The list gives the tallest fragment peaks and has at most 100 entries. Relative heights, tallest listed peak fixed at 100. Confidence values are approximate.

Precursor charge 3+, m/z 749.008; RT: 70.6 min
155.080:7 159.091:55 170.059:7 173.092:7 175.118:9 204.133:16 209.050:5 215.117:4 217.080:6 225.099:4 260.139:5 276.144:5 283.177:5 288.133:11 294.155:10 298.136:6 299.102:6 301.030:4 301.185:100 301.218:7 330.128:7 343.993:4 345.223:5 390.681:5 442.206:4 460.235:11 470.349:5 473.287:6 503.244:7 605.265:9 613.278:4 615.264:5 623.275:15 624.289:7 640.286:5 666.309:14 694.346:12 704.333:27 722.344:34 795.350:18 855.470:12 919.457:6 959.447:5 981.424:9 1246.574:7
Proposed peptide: EAEVHGVPGTWTWEYSDPGK (prob. 0.90)
PTMs: none; Monoisotopic mass: 2244.0124 Da; Intensity explained: 74%; Bonds covered: 9 of 19; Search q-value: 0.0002; Order not shown by the fragments: E1-E3, V4-G6, P8-T12, S16-D17, G19-K20
Interpreted peaks: {"204.13": "y2", "301.19": "y3", "503.24": "y5", "666.31": "y6", "795.35": "y7", "981.42": "y8", "330.13": "b3", "623.28": "b6", "722.34": "b7", "283.18": "y3-H2O", "605.27": "b6-H2O", "704.33": "b7-H2O", "959.45": "b10-H2O", "1246.57": "b12-H2O", "173.09": "a2", "694.35": "a7", "155.08": "int. PG", "260.14": "int. TW-CO", "288.13": "int. TW", "294.16": "int. VHG", "442.21": "int. PGTW", "159.09": "imm W"}

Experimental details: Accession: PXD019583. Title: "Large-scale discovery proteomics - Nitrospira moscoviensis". Sample organism: Nitrospira moscoviensis. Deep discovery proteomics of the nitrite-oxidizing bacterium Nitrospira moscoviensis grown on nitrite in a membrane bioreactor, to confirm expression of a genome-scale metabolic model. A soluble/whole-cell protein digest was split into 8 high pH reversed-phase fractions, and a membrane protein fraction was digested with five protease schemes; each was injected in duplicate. Conditions of this sample: run type: fraction series; strain: M-1; genome: NZ_CP011801.1; material: cells; medium: NOB mineral salts medium with nitrite; setting: membrane bioreactor, steady state; extract: soluble protein fraction, high pH reversed-phase fractionated; fraction: high pH fraction 5. The protease here was trypsin. The mass spectrometer was Q Exactive.